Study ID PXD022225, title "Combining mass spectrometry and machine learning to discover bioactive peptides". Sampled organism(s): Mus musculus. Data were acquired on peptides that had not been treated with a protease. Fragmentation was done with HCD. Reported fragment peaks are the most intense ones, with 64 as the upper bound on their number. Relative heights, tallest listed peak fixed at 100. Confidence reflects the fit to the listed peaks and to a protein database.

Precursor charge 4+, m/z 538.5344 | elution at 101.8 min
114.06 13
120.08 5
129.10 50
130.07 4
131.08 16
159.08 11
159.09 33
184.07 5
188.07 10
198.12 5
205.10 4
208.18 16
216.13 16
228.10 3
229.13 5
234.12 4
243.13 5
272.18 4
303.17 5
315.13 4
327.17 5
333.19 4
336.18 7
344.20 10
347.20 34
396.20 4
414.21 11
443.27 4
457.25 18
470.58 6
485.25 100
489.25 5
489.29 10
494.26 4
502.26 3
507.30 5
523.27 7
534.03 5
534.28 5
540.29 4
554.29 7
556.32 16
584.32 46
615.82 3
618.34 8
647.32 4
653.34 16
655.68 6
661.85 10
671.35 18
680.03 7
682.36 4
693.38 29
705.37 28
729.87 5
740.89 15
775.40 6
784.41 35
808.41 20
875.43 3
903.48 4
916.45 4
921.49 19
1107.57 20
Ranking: {"[Acetyl]-AGRSAVSASSKWLDGFRKW": "99%"}
Modifications: acetylation on the N-terminus; Theoretical neutral mass: 2150.1021 Da; Precursor error: +3.0 ppm; Intensity explained: 81%; Bond coverage: 15 of 18; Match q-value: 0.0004; Order not fixed by the main ion series: G2-S4, G15-F16
Identified fragments: 485.25 is b5, 584.32 is b6, 784.41 is y13^2, 347.20 is y5^2, 159.09 is imm W, 693.38 is y5, 705.37 is y11^2, 808.41 is y6, 1107.57 is y8, 921.49 is y7, 671.35 is b7, 457.25 is a5, 216.13 is SK internal, 556.32 is a6, 653.34 is b7-18, 131.08 is SA-28 internal, 740.89 is y12^2, 114.06 is b1, 159.08 is SA internal, 414.21 is b4, 661.85 is y10^2, 489.29 is y3, 618.34 is y9^2, 554.29 is y8^2, 523.27 is y13^3, 336.18 is b7^2, 680.03 is y18^3, 470.58 is y11^3, 775.40 is y13-18^2, 303.17 is SSK internal, 534.03 is prec-18^4, 534.28 is prec-17^4, 120.08 is imm F, 729.87 is b14^2, 198.12 is SK-18 internal, 243.13 is b5^2, 489.25 is SSKW internal, 903.48 is y7-18, 205.10 is y1, 234.12 is b5-18^2, 396.20 is b4-18, 494.26 is y12^3, 333.19 is y2, 916.45 is b10, 615.82 is b12^2